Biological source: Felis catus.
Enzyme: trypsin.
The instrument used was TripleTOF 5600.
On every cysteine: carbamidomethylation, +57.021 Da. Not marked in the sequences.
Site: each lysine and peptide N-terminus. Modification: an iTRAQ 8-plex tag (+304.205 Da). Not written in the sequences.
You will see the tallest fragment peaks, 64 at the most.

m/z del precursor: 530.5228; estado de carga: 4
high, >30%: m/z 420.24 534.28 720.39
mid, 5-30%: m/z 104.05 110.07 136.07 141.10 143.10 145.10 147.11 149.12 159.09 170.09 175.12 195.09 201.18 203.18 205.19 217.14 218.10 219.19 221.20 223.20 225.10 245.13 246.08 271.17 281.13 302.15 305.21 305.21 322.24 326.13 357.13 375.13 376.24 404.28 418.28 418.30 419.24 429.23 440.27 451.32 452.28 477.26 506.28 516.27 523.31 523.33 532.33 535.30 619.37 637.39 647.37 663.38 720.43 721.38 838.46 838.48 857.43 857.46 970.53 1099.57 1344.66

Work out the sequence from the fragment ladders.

Precursor record: m/z 530.5228 | charge 4+ | neutral mass 2118.062 Da.

From the C-terminus, the y series, with water plus one proton (19.018) as its origin:
y1 175.12: +156.10 = R
y3 419.24: +244.12 = a gap that may be F + P, or L/I + M (this step gives no order)
y4 532.33: +113.09 = L/I
y5 663.38: +131.05 = M
y6 720.39: +57.01 = G
y7 857.46: +137.07 = H
y8 970.53: +113.07 = L/I
y9 1099.57: +129.04 = E
y11 1344.66: +245.09 = a gap that may be M + N (this step gives no order)
The last y ion falls 774.41 short of MH+, which corresponds to a gap, not read here

For the b series, read from the N-terminus and start from a proton (1.007):
b1 420.24: +419.23 = D with the terminal +304.21
b2 477.26: +57.02 = G
b3 534.28: +57.02 = G
b4 647.37: +113.09 = L/I

Across the two ladders, b 647.37 to the complement of y 1344.66: 128.05 = Q

Together the steps give DGGLQ<gap 245.09>ELHGML<gap 244.12>R, with each open stretch written as its mass. Each L may be isoleucine.

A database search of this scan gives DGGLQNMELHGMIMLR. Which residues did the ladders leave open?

- NM: calculated 245.083, observed 245.09
- ML: calculated 244.125, observed 244.12
Calculated mass 2118.069 Da; observed 2118.062 Da.

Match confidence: high, 99%
Assignments:
175.12	y1
419.24	y3
532.33	y4
663.38	y5
720.39	y6
857.46	y7
429.23	y7(2+)
970.53	y8
1099.57	y9
1344.66	y11
420.24	b1
477.26	b2
534.28	b3
647.37	b4
271.17	y2-NH3
516.27	b3-H2O
506.28	a3
619.37	a4
195.09	HG internal
217.14	MI-CO internal
245.13	MI internal
302.15	GMI internal
326.13	HGM internal
375.13	NME internal
104.05	immonium M
110.07	immonium H
305.21	whole tag